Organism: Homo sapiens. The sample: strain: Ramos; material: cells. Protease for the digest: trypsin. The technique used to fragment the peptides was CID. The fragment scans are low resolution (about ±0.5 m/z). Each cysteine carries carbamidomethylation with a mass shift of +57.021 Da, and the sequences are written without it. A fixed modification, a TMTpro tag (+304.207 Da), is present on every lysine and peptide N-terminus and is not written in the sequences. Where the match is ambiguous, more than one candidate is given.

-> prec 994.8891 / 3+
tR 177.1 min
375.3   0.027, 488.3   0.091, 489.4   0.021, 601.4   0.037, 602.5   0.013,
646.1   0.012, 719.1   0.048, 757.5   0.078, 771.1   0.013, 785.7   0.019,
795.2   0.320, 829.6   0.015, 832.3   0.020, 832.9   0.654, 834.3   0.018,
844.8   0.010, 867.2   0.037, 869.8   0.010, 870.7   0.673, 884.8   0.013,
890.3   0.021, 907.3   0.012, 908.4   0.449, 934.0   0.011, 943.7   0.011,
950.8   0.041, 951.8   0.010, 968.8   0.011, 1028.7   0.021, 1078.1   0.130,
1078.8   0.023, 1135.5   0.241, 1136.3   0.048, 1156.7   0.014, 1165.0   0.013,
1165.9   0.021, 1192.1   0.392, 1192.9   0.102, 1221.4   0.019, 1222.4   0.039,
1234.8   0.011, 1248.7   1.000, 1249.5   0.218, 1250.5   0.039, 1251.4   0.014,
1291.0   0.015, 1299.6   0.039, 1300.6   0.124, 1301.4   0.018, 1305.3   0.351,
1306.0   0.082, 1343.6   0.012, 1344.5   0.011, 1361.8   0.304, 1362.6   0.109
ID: IVTYPGELLLQGVHDDVDIILLQD (90%)
PTMs: only the fixed ones
Molecular formula: C130[13C]7H221N29[15N]2O42
Theoretical neutral mass: 2981.6286 Da
Precursor mass error: +5.7 ppm
Matched intensity: 20%
Species: Homo sapiens
Order taken from the database: I1-G12, V13-V17, L22-D24
Assignments:
m/z 375.3: y3
m/z 488.3: y4
m/z 601.4: y5
m/z 795.2: b12^2+
m/z 1078.1: b17^2+
m/z 1135.5: b18^2+
m/z 1192.1: b19^2+
m/z 602.5: y5 M+1